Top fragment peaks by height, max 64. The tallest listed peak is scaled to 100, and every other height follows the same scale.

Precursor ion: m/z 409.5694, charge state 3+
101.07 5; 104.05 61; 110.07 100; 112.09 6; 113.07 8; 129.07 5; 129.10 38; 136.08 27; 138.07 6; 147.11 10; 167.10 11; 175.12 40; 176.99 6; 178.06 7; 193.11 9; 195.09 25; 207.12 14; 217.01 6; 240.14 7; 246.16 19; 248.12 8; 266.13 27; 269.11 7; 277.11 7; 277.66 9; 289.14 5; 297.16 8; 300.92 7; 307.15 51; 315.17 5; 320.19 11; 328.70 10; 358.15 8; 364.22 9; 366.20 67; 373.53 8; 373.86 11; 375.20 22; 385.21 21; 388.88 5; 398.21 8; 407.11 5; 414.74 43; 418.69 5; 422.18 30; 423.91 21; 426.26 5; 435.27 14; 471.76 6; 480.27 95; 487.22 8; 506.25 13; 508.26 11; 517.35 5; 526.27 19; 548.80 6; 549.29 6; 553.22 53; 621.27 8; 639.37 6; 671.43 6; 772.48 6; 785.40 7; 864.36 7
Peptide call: YGHPTGPTLKR (90%)
Mods: none; Molecular formula: C55H87N17O15; Calculated monoisotopic mass: 1225.6568 Da; Error: +24.1 ppm; Explained intensity: 24%; Organism: Brochothrix thermosphacta
Peak annotations:
101.07 5 unassigned; 104.05 61 unassigned; 110.07 100 imm H; 112.09 6 imm R-NH3; 113.07 8 unassigned; 129.07 5 unassigned; 129.10 38 unassigned; 136.08 27 imm Y; 138.07 6 unassigned; 147.11 10 unassigned; 167.10 11 unassigned; 175.12 40 y1; 176.99 6 unassigned; 178.06 7 unassigned; 193.11 9 unassigned; 195.09 25 unassigned; 207.12 14 unassigned; 217.01 6 unassigned; 240.14 7 unassigned; 246.16 19 unassigned; 248.12 8 unassigned; 266.13 27 unassigned; 269.11 7 unassigned; 277.11 7 unassigned; 277.66 9 unassigned; 289.14 5 unassigned; 297.16 8 unassigned; 300.92 7 unassigned; 307.15 51 b6^2+; 315.17 5 unassigned; 320.19 11 unassigned; 328.70 10 unassigned; 358.15 8 b3; 364.22 9 unassigned; 366.20 67 unassigned; 373.53 8 unassigned; 373.86 11 unassigned; 375.20 22 unassigned; 385.21 21 unassigned; 388.88 5 unassigned; 398.21 8 unassigned; 407.11 5 unassigned; 414.74 43 unassigned; 418.69 5 unassigned; 422.18 30 unassigned; 423.91 21 unassigned; 426.26 5 y8-H2O^2+; 435.27 14 y8^2+; 471.76 6 unassigned; 480.27 95 unassigned; 487.22 8 unassigned; 506.25 13 unassigned; 508.26 11 unassigned; 517.35 5 y4; 526.27 19 unassigned; 548.80 6 unassigned; 549.29 6 unassigned; 553.22 53 unassigned; 621.27 8 unassigned; 639.37 6 unassigned; 671.43 6 y6; 772.48 6 y7; 785.40 7 unassigned; 864.36 7 unassigned

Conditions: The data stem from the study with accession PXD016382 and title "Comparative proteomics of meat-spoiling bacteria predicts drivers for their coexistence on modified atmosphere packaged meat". Sample conditions: material: bacterial cells; medium: meat simulation medium; time: exponential growth phase. Digested with trypsin. Spectra were recorded on Q Exactive HF-X using HCD fragmentation.